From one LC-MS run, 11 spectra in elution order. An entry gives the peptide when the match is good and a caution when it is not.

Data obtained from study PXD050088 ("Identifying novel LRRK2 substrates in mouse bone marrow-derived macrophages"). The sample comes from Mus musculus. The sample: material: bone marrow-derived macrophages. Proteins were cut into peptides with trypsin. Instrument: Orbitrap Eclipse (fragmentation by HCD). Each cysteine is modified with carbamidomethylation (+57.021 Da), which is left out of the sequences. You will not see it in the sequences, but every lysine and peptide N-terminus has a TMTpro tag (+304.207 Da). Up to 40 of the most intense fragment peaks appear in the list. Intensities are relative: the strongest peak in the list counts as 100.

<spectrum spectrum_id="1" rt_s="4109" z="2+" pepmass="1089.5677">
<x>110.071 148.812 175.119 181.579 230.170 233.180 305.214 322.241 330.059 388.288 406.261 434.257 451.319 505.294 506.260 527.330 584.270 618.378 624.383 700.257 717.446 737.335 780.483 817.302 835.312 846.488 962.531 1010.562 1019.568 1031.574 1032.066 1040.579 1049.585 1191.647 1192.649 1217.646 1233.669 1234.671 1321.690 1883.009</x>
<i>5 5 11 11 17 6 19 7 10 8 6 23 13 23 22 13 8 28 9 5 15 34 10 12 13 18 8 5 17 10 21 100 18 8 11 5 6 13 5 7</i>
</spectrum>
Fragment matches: y1 175.119, cleaved tag 305.214, a1 406.261, b1 434.257, b2 505.294, y5 527.330, b3 618.378, b4 717.446, y7 780.483, b5 846.488, y12-H3PO4 1233.669, y12-H3PO4 13C 1234.671
Putative IDs:
1. EALVEPASES(ph)PRPALAR with an M+1 precursor, 85%
2. EALVEPAS(ph)ESPRPALAR with an M+1 precursor, 10%
Modified residues: phosphorylation on S10 | Chemical formula: C85[13C]7H155N24[15N]2O32P | Share of listed intensity explained: 31% | Bonds covered: 8 of 16

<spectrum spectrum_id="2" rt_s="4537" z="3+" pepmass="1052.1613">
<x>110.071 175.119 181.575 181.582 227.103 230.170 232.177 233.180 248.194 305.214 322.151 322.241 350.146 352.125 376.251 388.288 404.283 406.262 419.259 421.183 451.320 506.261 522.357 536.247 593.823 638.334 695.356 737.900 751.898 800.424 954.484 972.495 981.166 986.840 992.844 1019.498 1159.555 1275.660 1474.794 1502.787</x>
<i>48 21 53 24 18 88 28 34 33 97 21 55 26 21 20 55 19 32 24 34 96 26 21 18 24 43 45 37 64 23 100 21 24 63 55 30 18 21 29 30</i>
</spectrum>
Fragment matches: H immonium 110.071, cleaved tag 305.214, int(PDH) 350.146, b1 404.283, y4-H2O 421.183, y5 536.247, b10²⁺ 638.334, b11²⁺ 695.356, b12²⁺ 751.898, b13²⁺ 800.424, precursor-H3PO4³⁺ 1019.498, b10 1275.660, a12 1474.794, b12 1502.787
Putative IDs:
1. VVGGRENGSDNLPPS(ph)PGSGDQTLPDHAP, 30%
2. VVGGRENGSDNLPPSPGS(ph)GDQTLPDHAP, 15%
3. VVGGRENGSDNLPPSPGSGDQT(ph)LPDHAP, 15%

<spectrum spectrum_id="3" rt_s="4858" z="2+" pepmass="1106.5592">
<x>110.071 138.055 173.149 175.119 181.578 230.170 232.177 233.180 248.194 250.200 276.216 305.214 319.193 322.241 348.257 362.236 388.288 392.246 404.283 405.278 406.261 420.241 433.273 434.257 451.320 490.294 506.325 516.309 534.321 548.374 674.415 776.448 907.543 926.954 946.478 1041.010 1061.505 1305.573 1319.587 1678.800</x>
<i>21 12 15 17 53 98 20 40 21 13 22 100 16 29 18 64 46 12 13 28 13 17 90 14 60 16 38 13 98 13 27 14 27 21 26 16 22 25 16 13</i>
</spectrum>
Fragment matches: cleaved tag 305.214, b1 362.236, a2 405.278, b2 433.273, a3 506.325, b3-H2O 516.309, b3 534.321, int(DKDI) 776.448, y5 907.543, b12²⁺ 926.954, b7 946.478, b14²⁺ 1041.010, b8 1061.505, b10 1305.573, y12 1678.800
Putative IDs:
1. GATPAEDDEDKDIDL, 99%
Modified residues: only the fixed ones | Chemical formula: C81[13C]14H152N18[15N]4O37 | Share of listed intensity explained: 48% | Bonds covered: 8 of 14

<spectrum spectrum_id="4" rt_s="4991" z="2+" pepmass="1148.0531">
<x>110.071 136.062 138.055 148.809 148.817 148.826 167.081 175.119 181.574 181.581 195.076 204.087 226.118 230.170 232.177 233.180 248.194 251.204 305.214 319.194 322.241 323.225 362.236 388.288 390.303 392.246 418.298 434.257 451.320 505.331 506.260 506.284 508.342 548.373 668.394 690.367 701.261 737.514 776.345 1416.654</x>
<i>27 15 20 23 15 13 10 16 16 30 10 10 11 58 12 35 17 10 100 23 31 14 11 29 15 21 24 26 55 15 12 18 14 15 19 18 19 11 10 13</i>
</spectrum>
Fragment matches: H immonium 110.071, y1 175.119, cleaved tag 305.214, a1 390.303, b1 418.298, b2 505.331, y4 506.284, b3 668.394, y6 690.367
Putative IDs:
1. ISYIPDEEVSS(ph)PSPPHR with an M+1 precursor, 60%
2. ISYIPDEEVS(ph)SPSPPHR with an M+1 precursor, 10%

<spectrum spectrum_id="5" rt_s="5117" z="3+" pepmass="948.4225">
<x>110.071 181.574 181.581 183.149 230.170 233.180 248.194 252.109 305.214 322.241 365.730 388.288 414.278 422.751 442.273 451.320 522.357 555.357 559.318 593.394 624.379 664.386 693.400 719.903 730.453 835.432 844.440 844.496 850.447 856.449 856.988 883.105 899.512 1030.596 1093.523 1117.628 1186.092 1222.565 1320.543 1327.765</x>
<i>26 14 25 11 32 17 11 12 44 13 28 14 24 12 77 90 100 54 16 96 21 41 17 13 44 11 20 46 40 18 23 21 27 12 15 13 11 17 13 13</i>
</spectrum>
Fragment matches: H immonium 110.071, int(NH) 252.109, cleaved tag 305.214, y4²⁺ 365.730, a1 414.278, y5²⁺ 422.751, b1 442.273, y1 451.320, y2 522.357, b2 555.357, y8²⁺ 559.318, y3 593.394, b3-H3PO4 624.379, y10²⁺ 664.386, y11-H2O²⁺ 719.903, y4 730.453, y5 844.496, y7 1030.596, y8 1117.628, y10 1327.765
Putative IDs:
1. HLS(ph)S(ph)TS(ph)DDEPLSSVNHAAK, 30%
2. HLSS(ph)T(ph)S(ph)DDEPLSSVNHAAK, 25%
3. HLS(ph)ST(ph)S(ph)DDEPLSSVNHAAK, 20%
4. HLS(ph)S(ph)T(ph)SDDEPLSSVNHAAK, 20%

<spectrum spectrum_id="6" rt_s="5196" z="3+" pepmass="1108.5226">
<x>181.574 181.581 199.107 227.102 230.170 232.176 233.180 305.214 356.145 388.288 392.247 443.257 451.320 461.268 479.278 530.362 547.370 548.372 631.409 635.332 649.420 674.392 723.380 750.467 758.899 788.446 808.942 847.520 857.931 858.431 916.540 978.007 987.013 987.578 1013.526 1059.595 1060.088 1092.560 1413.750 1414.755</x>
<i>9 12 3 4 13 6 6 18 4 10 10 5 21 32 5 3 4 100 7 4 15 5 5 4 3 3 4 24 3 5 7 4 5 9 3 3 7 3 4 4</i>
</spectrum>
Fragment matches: int(PT) 199.107, int(EP) 227.102, cleaved tag 305.214, int(EPE) 356.145, b1 392.247, y1 451.320, b2-H3PO4 461.268, y2-H2O 530.362, y2 548.372, y3-H2O 631.409, y3 649.420, b7-H3PO4²⁺ 674.392, b7²⁺ 723.380, y4 750.467, b8²⁺ 758.899, int(PKEE) 788.446, y5 847.520, b10-H3PO4²⁺ 857.931, b10-H3PO4²⁺ 13C 858.431, y6-H3PO4 916.540, y7-H3PO4 987.578, y11-H3PO4 1413.750, y11-H3PO4 13C 1414.755
Putative IDs:
1. SS(ph)PKEEVAS(ph)EPEEAAS(ph)PTTPK, 60%

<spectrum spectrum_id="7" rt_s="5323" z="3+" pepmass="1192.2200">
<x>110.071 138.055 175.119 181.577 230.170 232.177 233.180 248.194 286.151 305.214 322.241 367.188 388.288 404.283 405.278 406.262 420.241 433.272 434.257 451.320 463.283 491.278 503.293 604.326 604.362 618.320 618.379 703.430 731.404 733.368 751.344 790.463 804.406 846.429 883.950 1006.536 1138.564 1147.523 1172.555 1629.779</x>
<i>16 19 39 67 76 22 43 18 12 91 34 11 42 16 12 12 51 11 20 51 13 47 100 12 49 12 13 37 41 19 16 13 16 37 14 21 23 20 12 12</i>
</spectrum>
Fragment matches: y1 175.119, y2-NH3 286.151, cleaved tag 305.214, b1 420.241, a2 463.283, b2 491.278, y4 503.293, b3 604.362, y5 618.320, b4 703.430, y6 731.404, b5 790.463, y7 846.429, b7 1006.536, y10 1147.523
Putative IDs:
1. DALVSTDS(ph)EM(ox)EAGSKNSGEDDLDSLQR with an M+1 precursor, 45%
2. DALVSTDSEM(ox)EAGSKNS(ph)GEDDLDSLQR with an M+1 precursor, 25%
3. DALVSTDSEM(ox)EAGS(ph)KNSGEDDLDSLQR with an M+1 precursor, 20%

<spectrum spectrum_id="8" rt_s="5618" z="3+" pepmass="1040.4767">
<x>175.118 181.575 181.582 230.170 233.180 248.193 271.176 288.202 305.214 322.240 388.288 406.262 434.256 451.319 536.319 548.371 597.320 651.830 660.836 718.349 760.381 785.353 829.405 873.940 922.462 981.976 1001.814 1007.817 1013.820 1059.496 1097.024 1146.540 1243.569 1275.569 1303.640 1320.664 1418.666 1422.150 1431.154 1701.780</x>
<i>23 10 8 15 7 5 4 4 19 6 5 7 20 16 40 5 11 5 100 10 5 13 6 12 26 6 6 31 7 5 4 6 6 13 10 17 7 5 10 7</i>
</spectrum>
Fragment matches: y1 175.118, y2-NH3 271.176, y2 288.202, cleaved tag 305.214, a1 406.262, b1 434.256, y4 536.319, b2 597.320, y12-H2O²⁺ 651.830, y12²⁺ 660.836, y13²⁺ 718.349, b3 760.381, b4-H2O 829.405, y16²⁺ 873.940, y8 922.462, y18²⁺ 981.976, precursor-H3PO4³⁺ 1007.817, b6-H3PO4 1059.496, b20-H3PO4²⁺ 1243.569, b8-H3PO4 1275.569, y12-NH3 1303.640, y12 1320.664, y13-NH3 1418.666, b12-H3PO4 1701.780
Putative IDs:
1. EYYST(ph)ESEPLTN(deam)GGQRPSSDTFLR, 90%
Modified residues: phosphorylation on T5 and deamidation on N12 | Chemical formula: C125[13C]7H201N32[15N]2O51P | Share of listed intensity explained: 75% | Bonds covered: 11 of 23

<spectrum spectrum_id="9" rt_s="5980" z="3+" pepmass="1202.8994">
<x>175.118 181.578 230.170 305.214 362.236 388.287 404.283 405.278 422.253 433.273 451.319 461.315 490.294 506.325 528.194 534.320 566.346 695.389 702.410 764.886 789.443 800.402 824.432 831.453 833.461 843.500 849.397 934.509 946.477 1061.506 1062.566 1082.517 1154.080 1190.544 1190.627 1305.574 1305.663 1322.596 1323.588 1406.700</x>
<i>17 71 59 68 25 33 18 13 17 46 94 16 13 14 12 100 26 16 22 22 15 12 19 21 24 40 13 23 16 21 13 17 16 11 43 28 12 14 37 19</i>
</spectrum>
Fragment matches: y1 175.118, cleaved tag 305.214, b5²⁺ 422.253, b1 461.315, b12²⁺ 764.886, b13²⁺ 800.402, y8 833.461, b5 843.500, y9 934.509, y10 1062.566, y12 1190.627, y13 1305.663, y14 1406.700
Putative IDs:
1. RVPADQNSSGPDAY(ph)EEVTDGAQTGGLGFNLR with an M+1 precursor, 70%
2. RVPADQNSSGPDAYEEVT(ph)DGAQTGGLGFNLR with an M+1 precursor, 20%

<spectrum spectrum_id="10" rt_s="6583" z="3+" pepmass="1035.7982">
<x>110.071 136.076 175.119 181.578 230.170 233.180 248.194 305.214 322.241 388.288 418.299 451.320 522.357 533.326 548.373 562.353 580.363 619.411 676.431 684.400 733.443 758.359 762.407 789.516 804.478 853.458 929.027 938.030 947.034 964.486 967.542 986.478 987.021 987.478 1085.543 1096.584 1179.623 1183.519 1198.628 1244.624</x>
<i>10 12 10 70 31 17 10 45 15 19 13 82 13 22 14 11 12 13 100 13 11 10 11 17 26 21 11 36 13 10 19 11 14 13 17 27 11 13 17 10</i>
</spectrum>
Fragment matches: Y immonium 136.076, cleaved tag 305.214, b1 418.299, y1 451.320, b2 533.326, y2-H2O 562.353, y2 580.363, b4 733.443, b5 804.478, y5 853.458, y6-H2O 964.486, b6 967.542, b7 1096.584, b8-CH4SO 1179.623
Putative IDs:
1. LDLSAYEM(ox)PS(ph)EDENQEGSEEK with an M+1 precursor, 85%
2. LDLSAYEM(ox)PSEDENQEGS(ph)EEK with an M+1 precursor, 5%
Modified residues: oxidation on M8 and phosphorylation on S10 | Chemical formula: C114[13C]14H201N26[15N]4O54PS | Share of listed intensity explained: 38% | Bonds covered: 9 of 20

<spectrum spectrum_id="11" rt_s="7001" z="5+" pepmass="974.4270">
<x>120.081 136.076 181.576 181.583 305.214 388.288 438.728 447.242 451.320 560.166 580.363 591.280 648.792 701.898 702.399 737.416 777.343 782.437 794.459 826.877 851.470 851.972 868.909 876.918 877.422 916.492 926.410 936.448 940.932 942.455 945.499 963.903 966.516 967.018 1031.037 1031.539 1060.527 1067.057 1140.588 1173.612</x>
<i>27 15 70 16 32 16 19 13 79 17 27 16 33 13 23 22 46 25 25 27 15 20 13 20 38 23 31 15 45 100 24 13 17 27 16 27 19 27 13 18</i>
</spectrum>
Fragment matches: no ion series assigned
Putative IDs: none found